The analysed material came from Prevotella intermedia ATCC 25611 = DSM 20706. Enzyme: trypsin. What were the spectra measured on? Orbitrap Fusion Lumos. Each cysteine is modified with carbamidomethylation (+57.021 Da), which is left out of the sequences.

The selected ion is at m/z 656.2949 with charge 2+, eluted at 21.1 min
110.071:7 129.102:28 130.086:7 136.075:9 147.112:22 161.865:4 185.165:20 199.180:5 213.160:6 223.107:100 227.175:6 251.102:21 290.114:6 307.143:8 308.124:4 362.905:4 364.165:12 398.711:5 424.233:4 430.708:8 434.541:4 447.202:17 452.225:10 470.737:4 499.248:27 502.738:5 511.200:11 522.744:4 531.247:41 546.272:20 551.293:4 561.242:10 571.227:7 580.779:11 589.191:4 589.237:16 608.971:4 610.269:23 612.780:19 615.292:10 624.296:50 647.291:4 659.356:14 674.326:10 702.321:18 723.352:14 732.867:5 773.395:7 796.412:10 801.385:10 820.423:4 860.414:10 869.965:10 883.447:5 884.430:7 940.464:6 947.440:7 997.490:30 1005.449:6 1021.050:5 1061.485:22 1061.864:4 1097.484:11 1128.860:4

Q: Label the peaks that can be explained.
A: 110.071 [imm H] | 129.102 [y1-H2O] | 130.086 [y1-NH3] | 136.075 [imm Y] | 147.112 [y1] | 185.165 [internal IV-CO] | 213.160 [internal IV] | 223.107 [a2] | 251.102 [b2] | 290.114 [b3-H2O] | 307.143 [y2] | 308.124 [b3] | 364.165 [y3] | 398.711 [y7-CH4SO++] | 430.708 [y7++] | 447.202 [y4-CH4SO] | 470.737 [y9-CH4SO++] | 499.248 [y10-CH4SO++] | 502.738 [y9++] | 511.200 [y4] | 531.247 [y10++] | 546.272 [y5-CH4SO] | 561.242 [a6] | 571.227 [b6-H2O] | 580.779 [y11-CH4SO++] | 589.237 [b6] | 610.269 [y5] | 612.780 [y11++] | 624.296 [prec-CH4SO++] | 647.291 [prec-H2O++] | 659.356 [y6-CH4SO] | 674.326 [a7] | 702.321 [b7] | 723.352 [y6] | 773.395 [a8] | 796.412 [y7-CH4SO] | 801.385 [b8] | 860.414 [y7] | 883.447 [y8-CH4SO] | 884.430 [b9-CH4SO] | 940.464 [y9-CH4SO] | 947.440 [y8] | 997.490 [y10-CH4SO] | 1005.449 [b10] | 1061.485 [y10]

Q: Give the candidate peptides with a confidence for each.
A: SYGGSHIVM[+15.9949]GCK
How sure: near certain, 99%
Next best: -

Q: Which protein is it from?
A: Propionyl-CoA carboxylase beta chain (CTM62_01615, A0A2D3L4R1), residues 404 to 415; it is shared, with other genes numbering 6.

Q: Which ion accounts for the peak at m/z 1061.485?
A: The ion y10 accounts for m/z 1061.485: the last 10 residues (GGSHIVMGCK), charge 1+.

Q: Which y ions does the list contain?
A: y1, y2, y3, y4, y5, y6, y7, y8, y9, y10 and y11.